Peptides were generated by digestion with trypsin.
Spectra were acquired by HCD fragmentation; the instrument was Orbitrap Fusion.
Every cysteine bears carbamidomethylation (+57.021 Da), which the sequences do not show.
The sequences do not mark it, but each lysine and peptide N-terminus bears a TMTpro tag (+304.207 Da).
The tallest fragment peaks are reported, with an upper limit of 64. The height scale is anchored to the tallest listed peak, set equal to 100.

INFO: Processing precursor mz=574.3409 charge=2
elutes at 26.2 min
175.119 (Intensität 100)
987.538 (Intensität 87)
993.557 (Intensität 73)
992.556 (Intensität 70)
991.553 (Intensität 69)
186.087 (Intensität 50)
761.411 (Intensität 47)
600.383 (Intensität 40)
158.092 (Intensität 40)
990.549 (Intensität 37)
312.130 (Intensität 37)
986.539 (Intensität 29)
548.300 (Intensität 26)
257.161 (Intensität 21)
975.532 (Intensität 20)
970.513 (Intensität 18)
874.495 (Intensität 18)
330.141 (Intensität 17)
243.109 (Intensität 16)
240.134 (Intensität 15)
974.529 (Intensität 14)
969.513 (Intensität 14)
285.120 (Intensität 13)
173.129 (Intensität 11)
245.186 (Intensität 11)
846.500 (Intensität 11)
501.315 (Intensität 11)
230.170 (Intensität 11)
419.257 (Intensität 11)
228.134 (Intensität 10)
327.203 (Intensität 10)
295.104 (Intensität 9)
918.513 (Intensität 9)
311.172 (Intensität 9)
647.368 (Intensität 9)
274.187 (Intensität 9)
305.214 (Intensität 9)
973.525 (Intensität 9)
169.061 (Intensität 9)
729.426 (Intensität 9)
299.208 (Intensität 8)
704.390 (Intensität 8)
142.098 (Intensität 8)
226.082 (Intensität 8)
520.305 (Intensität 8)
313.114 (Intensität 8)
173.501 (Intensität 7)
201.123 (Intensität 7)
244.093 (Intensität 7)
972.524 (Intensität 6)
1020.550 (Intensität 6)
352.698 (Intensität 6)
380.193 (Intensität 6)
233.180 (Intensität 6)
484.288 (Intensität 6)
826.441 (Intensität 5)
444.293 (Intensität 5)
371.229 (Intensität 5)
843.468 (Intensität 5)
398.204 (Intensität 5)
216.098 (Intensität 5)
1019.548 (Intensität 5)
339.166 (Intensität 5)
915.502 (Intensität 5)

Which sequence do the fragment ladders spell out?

The precursor, m/z 574.3409 with charge state 2+, has neutral mass 1146.667 Da.

The y ladder begins at 19.018 (water plus a proton) and is read from the C-terminus:
y1 175.119: +156.101 = R
y2 274.187: +99.068 = V
y4 444.293: +170.106 = maybe A + V, or G + L/I; order not shown
y5 501.315: +57.022 = G
y6 600.383: +99.068 = V
y7 729.426: +129.043 = E
Last y ion to whole peptide (MH+): 418.25 = N with the terminal +304.21

b fragments, read from the N-terminus, starting with one proton (1.007):
b1 419.257: +418.250 = N with the terminal +304.21
b2 548.300: +129.043 = E
b3 647.368: +99.068 = V
b4 704.390: +57.022 = G
b5 761.411: +57.021 = G
b6 874.495: +113.084 = L/I
Step from the final b ion to the whole peptide (MH+ - H2O): 255.17 = maybe R + V; order not shown

Spectrum assigned to NEVGGLVR (calc. 1146.668 Da). The mass differences alone cannot distinguish L from I.

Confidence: 99%
Interpreted peaks:
175.119 y1
761.411 b5
600.383 y6
158.092 y1-NH3
548.300 b2
257.161 y2-NH3
874.495 b6
846.500 a6
501.315 y5
419.257 b1
228.134 int. GGL
327.203 int. VGGL
647.368 b3
274.187 y2
305.214 tag ion
729.426 y7
704.390 b4
520.305 a2
484.288 y5-NH3
444.293 y4